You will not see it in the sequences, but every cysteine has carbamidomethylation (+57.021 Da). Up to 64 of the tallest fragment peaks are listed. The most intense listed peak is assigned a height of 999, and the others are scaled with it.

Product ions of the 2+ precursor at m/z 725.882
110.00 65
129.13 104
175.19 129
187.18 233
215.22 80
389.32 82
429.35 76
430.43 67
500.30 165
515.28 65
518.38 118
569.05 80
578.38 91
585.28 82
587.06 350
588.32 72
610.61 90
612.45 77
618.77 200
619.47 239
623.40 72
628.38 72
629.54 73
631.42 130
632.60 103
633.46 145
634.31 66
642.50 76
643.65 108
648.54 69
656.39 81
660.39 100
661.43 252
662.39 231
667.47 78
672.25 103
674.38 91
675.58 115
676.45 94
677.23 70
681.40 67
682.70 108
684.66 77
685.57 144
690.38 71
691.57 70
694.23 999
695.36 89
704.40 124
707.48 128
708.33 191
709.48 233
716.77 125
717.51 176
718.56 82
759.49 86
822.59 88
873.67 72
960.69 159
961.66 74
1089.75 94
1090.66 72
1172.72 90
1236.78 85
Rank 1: TLM(+15.99)ESNKLETIR (0.99)
Chemical formula: C60H107N17O22S; Monoisotopic mass: 1449.7497 Da; Intensity explained: 25%; Backbone bonds with an ion: 10 of 11; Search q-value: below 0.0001
Peak labels: a2 = 187.18; y4-H2O = 500.30; y8 = 960.69; y5 = 631.42; y1 = 175.19; precursor-H2O^2 = 716.77; y4 = 518.38; y11^2 = 675.58; y9 = 1089.75; b6-H2O = 674.38; b5 = 578.38; y6 = 759.49; y10 = 1236.78; y3 = 389.32; b2 = 215.22; y8 13C = 961.66; y7 = 873.67; y9 13C = 1090.66

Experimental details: enzyme=trypsin. Acquired on Orbitrap Eclipse. Fragment tolerance: 0.5 m/z.